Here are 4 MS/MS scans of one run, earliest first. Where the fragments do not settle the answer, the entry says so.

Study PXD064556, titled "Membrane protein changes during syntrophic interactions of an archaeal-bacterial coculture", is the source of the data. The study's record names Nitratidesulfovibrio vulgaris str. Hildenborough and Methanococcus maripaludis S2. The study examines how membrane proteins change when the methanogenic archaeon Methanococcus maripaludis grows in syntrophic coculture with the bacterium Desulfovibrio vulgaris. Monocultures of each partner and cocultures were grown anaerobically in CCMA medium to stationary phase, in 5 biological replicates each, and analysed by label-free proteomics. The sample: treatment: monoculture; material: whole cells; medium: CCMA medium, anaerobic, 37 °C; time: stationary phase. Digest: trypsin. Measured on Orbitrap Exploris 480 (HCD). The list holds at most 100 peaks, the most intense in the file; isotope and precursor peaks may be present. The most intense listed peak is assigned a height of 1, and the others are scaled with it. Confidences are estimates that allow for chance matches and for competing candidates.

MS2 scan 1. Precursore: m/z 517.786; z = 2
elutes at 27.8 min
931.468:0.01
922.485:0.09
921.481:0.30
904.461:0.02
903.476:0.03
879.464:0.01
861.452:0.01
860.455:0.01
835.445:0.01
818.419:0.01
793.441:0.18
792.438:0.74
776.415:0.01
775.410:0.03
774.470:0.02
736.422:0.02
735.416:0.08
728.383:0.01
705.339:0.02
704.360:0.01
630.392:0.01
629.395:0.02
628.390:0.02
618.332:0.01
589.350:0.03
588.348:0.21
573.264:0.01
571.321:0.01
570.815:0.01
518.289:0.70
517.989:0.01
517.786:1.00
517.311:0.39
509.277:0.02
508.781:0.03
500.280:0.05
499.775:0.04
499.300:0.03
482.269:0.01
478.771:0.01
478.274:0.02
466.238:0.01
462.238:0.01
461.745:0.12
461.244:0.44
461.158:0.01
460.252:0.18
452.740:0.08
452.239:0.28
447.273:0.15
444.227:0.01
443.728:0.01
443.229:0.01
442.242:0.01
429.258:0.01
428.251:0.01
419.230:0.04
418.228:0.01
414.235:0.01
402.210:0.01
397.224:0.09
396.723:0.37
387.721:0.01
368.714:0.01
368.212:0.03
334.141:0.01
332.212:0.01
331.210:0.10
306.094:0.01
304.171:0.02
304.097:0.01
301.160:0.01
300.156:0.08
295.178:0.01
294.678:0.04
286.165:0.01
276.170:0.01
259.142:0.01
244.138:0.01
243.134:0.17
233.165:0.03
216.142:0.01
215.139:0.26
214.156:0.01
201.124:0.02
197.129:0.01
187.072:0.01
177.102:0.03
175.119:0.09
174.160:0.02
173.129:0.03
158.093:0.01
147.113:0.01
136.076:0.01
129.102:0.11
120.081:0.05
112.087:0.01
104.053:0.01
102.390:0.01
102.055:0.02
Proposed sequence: IEGFKEGVR (0.99)
PTMs: none
Source protein: Elongation factor 2 (fusA, Q6LXI2)
Position in protein: 568-576
Cleavage: one end was not made by the enzyme
Order taken from the database: G7-V8
Matched peaks: {"175.119": "y1", "331.210": "y3", "460.252": "y4", "588.348": "y5", "294.678": "y5²⁺", "735.416": "y6", "368.212": "y6²⁺", "792.438": "y7", "396.723": "y7²⁺", "921.481": "y8", "461.244": "y8²⁺", "243.134": "b2", "300.156": "b3", "704.360": "b6", "860.455": "b8", "158.093": "y1-NH3", "442.242": "y4-H2O", "443.229": "y4-NH3", "286.165": "y5-NH3²⁺", "775.410": "y7-NH3", "387.721": "y7-H2O²⁺", "903.476": "y8-H2O", "904.461": "y8-NH3", "452.239": "y8-H2O²⁺", "215.139": "a2", "508.781": "parent-H2O²⁺", "517.786": "parent²⁺", "187.072": "int. EG", "276.170": "int. FK", "334.141": "int. EGF", "414.235": "int. KEGV", "462.238": "int. EGFK", "102.055": "immonium E", "112.087": "immonium R-NH3", "120.081": "immonium F", "216.142": "a2 iso1", "244.138": "b2 iso1", "295.178": "y5²⁺ iso1", "301.160": "b3 iso1", "332.212": "y3 iso1", "368.714": "y6²⁺ iso1", "397.224": "y7²⁺ iso1", "452.740": "y8-H2O²⁺ iso1", "461.745": "y8²⁺ iso1", "518.289": "parent²⁺ iso1", "589.350": "y5 iso1", "736.422": "y6 iso1", "776.415": "y7-NH3 iso1", "793.441": "y7 iso1", "861.452": "b8 iso1", "922.485": "y8 iso1"}

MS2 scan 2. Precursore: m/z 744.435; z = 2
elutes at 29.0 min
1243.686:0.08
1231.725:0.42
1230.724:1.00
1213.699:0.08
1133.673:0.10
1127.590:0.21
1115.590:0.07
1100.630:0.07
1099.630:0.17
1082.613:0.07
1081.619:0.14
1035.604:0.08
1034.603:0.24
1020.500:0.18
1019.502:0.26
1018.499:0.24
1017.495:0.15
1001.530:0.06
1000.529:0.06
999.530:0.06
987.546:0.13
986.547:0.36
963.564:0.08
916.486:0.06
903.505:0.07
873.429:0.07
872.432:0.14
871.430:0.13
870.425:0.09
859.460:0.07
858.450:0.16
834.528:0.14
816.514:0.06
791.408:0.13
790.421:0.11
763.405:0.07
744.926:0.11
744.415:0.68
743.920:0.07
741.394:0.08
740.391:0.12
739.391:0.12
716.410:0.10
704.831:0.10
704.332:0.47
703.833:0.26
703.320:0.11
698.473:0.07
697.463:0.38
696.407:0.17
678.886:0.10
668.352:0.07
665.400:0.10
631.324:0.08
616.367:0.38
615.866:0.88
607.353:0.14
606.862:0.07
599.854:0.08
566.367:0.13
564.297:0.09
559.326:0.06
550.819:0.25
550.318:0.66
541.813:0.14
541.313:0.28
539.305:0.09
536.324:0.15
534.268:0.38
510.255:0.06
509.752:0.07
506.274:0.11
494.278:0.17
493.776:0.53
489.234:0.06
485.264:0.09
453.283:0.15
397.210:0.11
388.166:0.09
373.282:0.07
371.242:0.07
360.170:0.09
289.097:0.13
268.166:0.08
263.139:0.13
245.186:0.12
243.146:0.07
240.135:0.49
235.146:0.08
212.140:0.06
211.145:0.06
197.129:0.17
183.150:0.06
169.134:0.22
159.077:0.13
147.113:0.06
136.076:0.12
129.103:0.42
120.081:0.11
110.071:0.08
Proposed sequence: GTVPVAEHPLNKLI (0.99)
PTMs: none
Source protein: Tetrahydromethanopterin S-methyltransferase subunit H (mtrH, Q6LWY7)
Position in protein: 306-319
Cleavage: one end was not made by the enzyme
Order taken from the database: G1-T2, P9-N11
Matched peaks: {"245.186": "y2", "373.282": "y3", "697.463": "y6", "834.528": "y7", "963.564": "y8", "1034.603": "y9", "1133.673": "y10", "1230.724": "y11", "615.866": "y11²⁺", "665.400": "y12²⁺", "159.077": "b2", "791.408": "b8", "1115.590": "b11", "1243.686": "b12", "678.886": "b13²⁺", "1213.699": "y11-NH3", "606.862": "y11-H2O²⁺", "607.353": "y11-NH3²⁺", "240.135": "b3-H2O", "268.166": "int. PVA", "397.210": "int. PVAE", "453.283": "int. PLNK", "534.268": "int. PVAEH", "566.367": "int. PLNKL", "631.324": "int. PVAEHP", "110.071": "immonium H", "616.367": "y11²⁺ iso1", "698.473": "y6 iso1", "1035.604": "y9 iso1", "1231.725": "y11 iso1"}

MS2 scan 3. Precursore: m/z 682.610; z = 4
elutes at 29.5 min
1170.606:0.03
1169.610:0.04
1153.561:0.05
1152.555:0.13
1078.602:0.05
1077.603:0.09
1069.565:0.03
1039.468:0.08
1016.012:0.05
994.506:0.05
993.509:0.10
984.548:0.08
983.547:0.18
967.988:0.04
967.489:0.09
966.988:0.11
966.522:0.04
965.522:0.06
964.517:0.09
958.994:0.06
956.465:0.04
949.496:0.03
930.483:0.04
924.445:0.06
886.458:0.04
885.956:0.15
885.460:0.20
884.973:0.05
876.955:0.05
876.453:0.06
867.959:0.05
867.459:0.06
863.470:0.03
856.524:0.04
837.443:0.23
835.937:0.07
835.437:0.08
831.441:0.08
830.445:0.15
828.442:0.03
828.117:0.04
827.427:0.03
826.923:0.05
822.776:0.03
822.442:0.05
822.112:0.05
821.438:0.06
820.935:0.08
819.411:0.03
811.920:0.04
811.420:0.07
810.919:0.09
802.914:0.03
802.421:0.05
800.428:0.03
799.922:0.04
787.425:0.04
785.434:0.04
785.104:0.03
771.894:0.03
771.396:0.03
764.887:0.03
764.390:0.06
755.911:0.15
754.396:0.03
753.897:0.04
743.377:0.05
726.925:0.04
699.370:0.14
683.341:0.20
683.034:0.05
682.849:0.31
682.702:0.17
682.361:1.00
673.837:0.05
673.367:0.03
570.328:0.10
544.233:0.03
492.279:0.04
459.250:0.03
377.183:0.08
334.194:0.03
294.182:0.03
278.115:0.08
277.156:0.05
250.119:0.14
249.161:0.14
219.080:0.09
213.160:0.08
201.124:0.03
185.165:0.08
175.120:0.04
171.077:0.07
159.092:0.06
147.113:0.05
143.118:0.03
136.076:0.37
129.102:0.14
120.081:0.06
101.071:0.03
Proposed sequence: GLGKDVPYYINSENVITSQEMLKK with an M+1 precursor (0.99)
PTMs: none
Source protein: Coenzyme A biosynthesis bifunctional protein CoaBC (coaBC, Q6LWU8)
Position in protein: 237-260
Order taken from the database: G1-V6, S12-V15, S18-K23
Matched peaks: {"147.113": "y1", "863.470": "y7", "964.517": "y8", "1077.603": "y9", "753.897": "y13²⁺", "810.919": "y14²⁺", "867.459": "y15²⁺", "570.328": "b6", "334.194": "b7²⁺", "830.445": "b8", "993.509": "b9", "129.102": "y1-H2O", "277.156": "b6-NH3²⁺", "966.988": "b18-H2O²⁺", "143.118": "a2", "682.361": "parent⁴⁺", "101.071": "immonium Q", "136.076": "immonium Y", "754.396": "y13²⁺ iso1", "811.420": "y14²⁺ iso1", "811.920": "y14²⁺ iso2", "831.441": "b8 iso1", "867.959": "y15²⁺ iso1", "965.522": "y8 iso1", "966.522": "y8 iso2", "967.489": "b18-H2O²⁺ iso1", "967.988": "b18-H2O²⁺ iso2", "994.506": "b9 iso1", "1078.602": "y9 iso1"}

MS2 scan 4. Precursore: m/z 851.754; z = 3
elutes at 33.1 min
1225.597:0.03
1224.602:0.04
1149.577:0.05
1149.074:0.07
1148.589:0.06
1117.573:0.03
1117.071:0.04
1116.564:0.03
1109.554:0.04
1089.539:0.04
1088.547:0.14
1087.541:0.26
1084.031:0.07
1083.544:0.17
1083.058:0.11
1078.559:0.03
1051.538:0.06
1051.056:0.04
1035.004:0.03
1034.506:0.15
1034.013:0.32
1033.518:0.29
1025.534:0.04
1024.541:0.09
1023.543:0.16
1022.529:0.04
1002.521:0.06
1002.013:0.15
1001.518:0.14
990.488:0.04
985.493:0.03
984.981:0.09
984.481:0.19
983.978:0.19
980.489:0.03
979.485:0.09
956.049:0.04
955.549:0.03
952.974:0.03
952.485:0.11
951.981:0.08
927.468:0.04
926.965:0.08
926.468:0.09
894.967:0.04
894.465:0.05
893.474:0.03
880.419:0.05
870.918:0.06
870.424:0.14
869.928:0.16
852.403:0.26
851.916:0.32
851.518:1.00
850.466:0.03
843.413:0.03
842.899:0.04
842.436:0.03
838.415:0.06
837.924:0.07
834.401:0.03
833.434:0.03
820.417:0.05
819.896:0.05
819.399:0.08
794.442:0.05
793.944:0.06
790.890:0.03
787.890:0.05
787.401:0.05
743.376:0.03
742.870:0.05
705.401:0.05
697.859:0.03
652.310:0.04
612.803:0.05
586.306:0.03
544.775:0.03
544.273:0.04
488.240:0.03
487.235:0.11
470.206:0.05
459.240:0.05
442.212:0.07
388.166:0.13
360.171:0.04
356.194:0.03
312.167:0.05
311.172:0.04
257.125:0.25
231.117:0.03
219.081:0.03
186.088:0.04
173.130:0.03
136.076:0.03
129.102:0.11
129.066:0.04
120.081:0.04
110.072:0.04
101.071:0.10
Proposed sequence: AGQMVVDITGGEGIHPPNLM[Oxidation]VGGMR with an M+1 precursor (0.65) or AGQMVVDITGGEGIHPPNLMVGGM[Oxidation]R with an M+1 precursor (0.25) or AGQMVVDITGGEGIHPP[Oxidation]NLMVGGMR with an M+1 precursor (0.10)
Positional isomers that this scan does not fully resolve.
Source protein: Coenzyme F420 hydrogenase subunit alpha (fruA, Q6LXG9)
Position in protein: 140-164
Matched peaks, taking the likeliest candidate: {"990.488": "y9", "1087.541": "y10", "544.273": "y10²⁺", "1224.602": "y11", "612.803": "y11²⁺", "697.859": "y13²⁺", "790.890": "y15²⁺", "819.399": "y16²⁺", "869.928": "y17²⁺", "926.468": "y18²⁺", "983.978": "y19²⁺", "1033.518": "y20²⁺", "1083.058": "y21²⁺", "129.066": "b2", "257.125": "b3", "388.166": "b4", "487.235": "b5", "586.306": "b6", "1023.543": "y10-CH4SO", "787.401": "y16-CH4SO²⁺", "837.924": "y17-CH4SO²⁺", "894.465": "y18-CH4SO²⁺", "951.981": "y19-CH4SO²⁺", "1001.518": "y20-CH4SO²⁺", "1051.056": "y21-CH4SO²⁺", "470.206": "b5-NH3", "101.071": "a2", "360.171": "a4", "459.240": "a5", "186.088": "int. GQ", "231.117": "int. MV", "110.072": "immonium H", "488.240": "b5 iso1", "544.775": "y10²⁺ iso1", "819.896": "y16²⁺ iso1", "870.424": "y17²⁺ iso1", "870.918": "y17²⁺ iso2", "894.967": "y18-CH4SO²⁺ iso1", "926.965": "y18²⁺ iso1", "927.468": "y18²⁺ iso2", "952.485": "y19-CH4SO²⁺ iso1", "984.481": "y19²⁺ iso1", "984.981": "y19²⁺ iso2", "1002.013": "y20-CH4SO²⁺ iso1", "1002.521": "y20-CH4SO²⁺ iso2", "1024.541": "y10-CH4SO iso1", "1034.013": "y20²⁺ iso1", "1034.506": "y20²⁺ iso2", "1035.004": "y20²⁺ iso3", "1088.547": "y10 iso1", "1225.597": "y11 iso1"}